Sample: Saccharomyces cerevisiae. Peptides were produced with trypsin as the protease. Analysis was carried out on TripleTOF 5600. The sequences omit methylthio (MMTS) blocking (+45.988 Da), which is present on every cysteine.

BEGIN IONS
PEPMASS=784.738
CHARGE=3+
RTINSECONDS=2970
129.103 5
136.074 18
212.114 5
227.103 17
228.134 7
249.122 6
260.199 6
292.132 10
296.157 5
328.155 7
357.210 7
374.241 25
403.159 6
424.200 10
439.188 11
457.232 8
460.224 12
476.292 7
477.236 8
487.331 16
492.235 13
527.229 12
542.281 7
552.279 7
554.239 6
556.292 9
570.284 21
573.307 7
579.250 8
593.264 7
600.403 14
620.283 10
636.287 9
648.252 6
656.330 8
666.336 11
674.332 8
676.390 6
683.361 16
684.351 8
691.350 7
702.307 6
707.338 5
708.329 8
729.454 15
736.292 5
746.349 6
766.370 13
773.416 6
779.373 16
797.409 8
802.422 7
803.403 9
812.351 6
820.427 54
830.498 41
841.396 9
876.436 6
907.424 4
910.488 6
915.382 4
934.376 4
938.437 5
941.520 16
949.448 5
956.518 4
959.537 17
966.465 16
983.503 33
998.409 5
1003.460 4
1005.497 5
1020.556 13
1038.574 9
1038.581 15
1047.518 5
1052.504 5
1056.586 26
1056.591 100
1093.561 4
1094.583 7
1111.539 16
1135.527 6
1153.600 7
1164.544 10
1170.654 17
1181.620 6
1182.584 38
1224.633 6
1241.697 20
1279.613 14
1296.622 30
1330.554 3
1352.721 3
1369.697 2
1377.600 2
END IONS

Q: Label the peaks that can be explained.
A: 260.199 is y2; 374.241 is y3; 487.331 is y4; 600.403 is y5; 729.454 is y6; 830.498 is y7; 959.537 is y8; 1056.591 is y9; 1170.654 is y10; 1241.697 is y11; 476.292 is b4; 820.427 is b7; 983.503 is b8; 1111.539 is b9; 1182.584 is b10; 1296.622 is b11; 129.103 is y1-H2O; 357.210 is y3-NH3; 941.520 is y8-H2O; 1038.581 is y9-H2O; 1153.600 is y10-NH3; 1224.633 is y11-NH3; 1352.721 is y12-NH3; 573.307 is b5-NH3; 802.422 is b7-H2O; 803.403 is b7-NH3; 966.465 is b8-NH3; 1279.613 is b11-NH3; 227.103 is int(PE); 228.134 is int(LN); 292.132 is int(YQ); 570.284 is int(PETEL); 683.361 is int(PETELI); 136.074 is Y immonium

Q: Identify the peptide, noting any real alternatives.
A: KFSLNTEYQANPETELINLK (99%)

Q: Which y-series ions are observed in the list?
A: y2, y3, y4, y5, y6, y7, y8, y9, y10 and y11.

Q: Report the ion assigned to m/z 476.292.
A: The peak at m/z 476.292 is b4: the first 4 residues (KFSL), charge 1+.

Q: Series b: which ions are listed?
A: b4, b7, b8, b9, b10 and b11.

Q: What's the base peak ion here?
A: What appears at m/z 1056.591 is y9, namely the last 9 residues (PETELINLK), charge 1+.